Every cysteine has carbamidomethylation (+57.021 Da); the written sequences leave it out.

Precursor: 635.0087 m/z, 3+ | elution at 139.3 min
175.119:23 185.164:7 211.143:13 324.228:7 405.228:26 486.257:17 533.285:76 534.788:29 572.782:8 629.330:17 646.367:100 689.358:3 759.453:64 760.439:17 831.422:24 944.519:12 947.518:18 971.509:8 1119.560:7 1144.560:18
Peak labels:
y1: 175.12
y3: 405.23
y4: 533.29
y5: 646.37
y6: 759.45
y8: 947.52
y10: 1119.56
y15²⁺: 831.42
b11: 1144.56
b11²⁺: 572.78
b12²⁺: 629.33
Top candidate: LKKDPTTGDGMLLQMVR (firm)
Mods: none
Formula: C81H143N23O25S2
Calculated monoisotopic mass: 1902.0067 Da
Mass error: -1.3 ppm
Bonds covered: 8 of 16
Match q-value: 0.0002
From protein: Coenzyme A biosynthesis bifunctional protein CoaBC (dfp, Q88C96)
Location: 289-305
Organism: Pseudomonas putida
Neutral mass: 1902.004 Da

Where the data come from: The sample was sourced from Pseudomonas putida KT2440. Conditions of this sample: strain: PaW85 (KT2440 isogenic); material: whole cells; genotype: truA deletion; medium: M9 glucose + casamino acids; time: mid-log phase. The protein sample was treated with trypsin for digestion. Tandem mass spectra were obtained on LTQ Orbitrap XL.